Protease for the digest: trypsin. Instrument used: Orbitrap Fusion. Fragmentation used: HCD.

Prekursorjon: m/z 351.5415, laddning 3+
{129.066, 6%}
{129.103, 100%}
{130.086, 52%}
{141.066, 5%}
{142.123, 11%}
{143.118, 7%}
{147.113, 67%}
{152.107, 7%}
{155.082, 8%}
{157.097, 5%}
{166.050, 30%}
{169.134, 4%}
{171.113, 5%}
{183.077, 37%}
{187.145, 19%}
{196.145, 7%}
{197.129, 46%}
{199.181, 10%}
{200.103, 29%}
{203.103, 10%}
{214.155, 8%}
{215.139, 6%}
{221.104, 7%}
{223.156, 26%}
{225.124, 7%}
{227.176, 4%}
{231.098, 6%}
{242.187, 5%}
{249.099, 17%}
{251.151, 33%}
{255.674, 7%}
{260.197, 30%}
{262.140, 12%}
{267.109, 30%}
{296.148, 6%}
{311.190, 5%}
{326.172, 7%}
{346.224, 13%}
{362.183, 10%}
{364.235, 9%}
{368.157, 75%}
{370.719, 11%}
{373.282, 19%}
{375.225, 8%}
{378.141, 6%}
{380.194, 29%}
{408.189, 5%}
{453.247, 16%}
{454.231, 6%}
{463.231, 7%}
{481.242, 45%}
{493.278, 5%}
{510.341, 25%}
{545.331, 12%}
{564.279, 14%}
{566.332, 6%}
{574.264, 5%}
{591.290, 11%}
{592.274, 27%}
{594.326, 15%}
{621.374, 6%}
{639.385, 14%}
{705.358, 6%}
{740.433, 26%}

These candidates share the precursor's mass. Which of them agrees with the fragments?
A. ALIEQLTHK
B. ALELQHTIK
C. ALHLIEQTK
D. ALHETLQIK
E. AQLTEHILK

It is E, AQLTEHILK. The b and y ion matches total 1 for A, 2 for B, 1 for C, 2 for D and 10 for E.

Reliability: 99%
Peak labels: 147.113 is y1 +K | 260.197 is y2 +L | 373.282 is y3 +I | 187.145 is y3^2 | 510.341 is y4 +H | 255.674 is y4^2 | 639.385 is y5 +E | 740.433 is y6 +T | 370.719 is y6^2 | 200.103 is b2 +AQ | 129.103 is y1-H2O | 130.086 is y1-NH3 | 242.187 is y2-H2O | 621.374 is y5-H2O | 311.190 is y5-H2O^2 | 183.077 is b2-NH3 | 362.183 is int EHI-H2O | 364.235 is int HIL | 368.157 is int TEH | 380.194 is int EHI | 481.242 is int LTEH | 493.278 is int EHIL